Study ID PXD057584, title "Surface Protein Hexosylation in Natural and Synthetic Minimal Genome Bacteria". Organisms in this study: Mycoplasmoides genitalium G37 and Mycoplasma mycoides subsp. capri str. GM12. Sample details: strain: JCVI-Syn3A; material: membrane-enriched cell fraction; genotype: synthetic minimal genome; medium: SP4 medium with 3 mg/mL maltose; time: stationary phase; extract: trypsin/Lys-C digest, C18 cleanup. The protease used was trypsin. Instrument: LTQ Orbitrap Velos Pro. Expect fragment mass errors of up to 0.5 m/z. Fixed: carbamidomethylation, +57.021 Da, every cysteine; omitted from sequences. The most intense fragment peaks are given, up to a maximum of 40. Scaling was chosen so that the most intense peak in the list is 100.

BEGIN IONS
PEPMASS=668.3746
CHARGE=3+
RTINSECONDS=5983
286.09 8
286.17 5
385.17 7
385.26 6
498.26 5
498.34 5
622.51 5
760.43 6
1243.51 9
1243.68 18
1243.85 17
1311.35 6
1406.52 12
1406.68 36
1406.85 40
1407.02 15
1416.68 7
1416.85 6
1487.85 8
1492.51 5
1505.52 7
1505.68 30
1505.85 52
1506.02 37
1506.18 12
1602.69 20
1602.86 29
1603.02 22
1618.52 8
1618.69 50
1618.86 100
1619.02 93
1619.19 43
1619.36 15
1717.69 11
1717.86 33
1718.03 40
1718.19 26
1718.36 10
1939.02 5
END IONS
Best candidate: DGLVIVYGFNVRPDAIVR
Confidence: 0.90
Modifications: none
Theoretical neutral mass: 2002.1000 Da
Mass error: +1.0 ppm
Explained intensity: 33%
Protein match: Translation initiation factor IF-2 (infB, Q6MTQ0)
Neutral mass: 2002.102 Da
Order taken from the database: D1-L3, G8-R18
Labelled peaks: 286.09 (b3), 385.17 (b4), 498.26 (b5), 622.51 (y11^2), 760.43 (b7), 1243.68 (y11), 1406.85 (y12), 1487.85 (y13-H2O), 1505.85 (y13), 1618.86 (y14), 1718.03 (y15)